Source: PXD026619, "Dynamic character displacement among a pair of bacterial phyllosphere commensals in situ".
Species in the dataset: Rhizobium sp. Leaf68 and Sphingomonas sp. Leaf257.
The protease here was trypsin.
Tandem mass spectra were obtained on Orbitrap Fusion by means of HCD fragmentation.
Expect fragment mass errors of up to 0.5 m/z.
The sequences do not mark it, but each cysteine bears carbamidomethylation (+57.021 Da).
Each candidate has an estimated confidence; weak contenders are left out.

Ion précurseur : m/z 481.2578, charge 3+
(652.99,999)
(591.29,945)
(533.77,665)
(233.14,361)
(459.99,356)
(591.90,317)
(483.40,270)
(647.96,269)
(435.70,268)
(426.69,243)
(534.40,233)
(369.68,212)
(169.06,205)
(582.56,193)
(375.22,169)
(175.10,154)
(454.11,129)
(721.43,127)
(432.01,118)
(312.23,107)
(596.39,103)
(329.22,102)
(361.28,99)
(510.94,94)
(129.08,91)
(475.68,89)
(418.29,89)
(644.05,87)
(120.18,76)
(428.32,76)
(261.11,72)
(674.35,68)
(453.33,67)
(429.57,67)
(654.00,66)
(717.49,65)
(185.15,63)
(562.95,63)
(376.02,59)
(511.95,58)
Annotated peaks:
175.10,y1
329.22,y3
428.32,y4
369.68,y7^2
483.40,y9^2
533.77,y10^2
591.29,y11^2
647.96,y12^2
261.11,b2
721.43,y7-17
582.56,y11-18^2
120.18,a1
233.14,a2
312.23,y3-17 or y6-18^2
Potential peptides:
1. M[Oxidation]LDTLNPGRVPGR (confidence 0.99)
Elemental formula: C60H104N20O19S; Calculated mass: 1440.7507 Da; Share of listed intensity explained: 46%; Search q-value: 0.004; Observed mass: 1440.752 Da